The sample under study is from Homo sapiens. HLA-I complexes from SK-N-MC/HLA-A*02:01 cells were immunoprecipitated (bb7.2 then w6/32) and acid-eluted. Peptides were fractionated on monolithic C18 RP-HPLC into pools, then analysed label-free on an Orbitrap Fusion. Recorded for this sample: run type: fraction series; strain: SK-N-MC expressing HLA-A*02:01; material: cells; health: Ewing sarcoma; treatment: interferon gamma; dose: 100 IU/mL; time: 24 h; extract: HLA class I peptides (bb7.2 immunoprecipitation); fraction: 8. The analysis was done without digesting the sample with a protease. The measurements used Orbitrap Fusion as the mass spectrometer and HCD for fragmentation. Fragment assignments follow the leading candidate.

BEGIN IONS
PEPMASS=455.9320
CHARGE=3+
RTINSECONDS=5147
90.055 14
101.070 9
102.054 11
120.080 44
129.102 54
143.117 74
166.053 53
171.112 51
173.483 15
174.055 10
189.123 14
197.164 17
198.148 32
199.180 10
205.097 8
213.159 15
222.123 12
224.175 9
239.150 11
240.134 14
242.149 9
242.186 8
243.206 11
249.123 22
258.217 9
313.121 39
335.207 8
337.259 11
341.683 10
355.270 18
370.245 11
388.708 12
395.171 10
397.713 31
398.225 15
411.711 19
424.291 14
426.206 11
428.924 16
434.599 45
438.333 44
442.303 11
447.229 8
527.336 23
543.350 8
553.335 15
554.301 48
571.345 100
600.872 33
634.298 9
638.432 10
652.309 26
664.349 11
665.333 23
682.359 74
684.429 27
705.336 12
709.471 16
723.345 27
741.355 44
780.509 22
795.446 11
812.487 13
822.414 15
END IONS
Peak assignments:
166.053 y1
313.121 y2
426.206 y3
554.301 y4
682.359 y5
341.683 y5(2+)
795.446 y6
398.225 y6(2+)
242.186 b2
355.270 b3
442.303 b4
571.345 b5
684.429 b6
812.487 b7
527.336 b9(2+)
600.872 b10(2+)
249.123 y2-64
665.333 y5-17
224.175 b2-18
337.259 b3-18
424.291 b4-18
553.335 b5-18
543.350 a5
434.599 p-64(3+)
242.149 int LQ
370.245 int LQK
101.070 imm Q
102.054 imm E
120.080 imm F
Putative peptide: KLISELQKLFM[Oxidation]
How sure: 99%
Chemical formula: C63H108N14O17S | Cleavages seen: 9 of 10 | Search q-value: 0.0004 | Taxon: Homo sapiens | Measured neutral mass: 1364.774 Da | Stretches of unproven order: K1-L2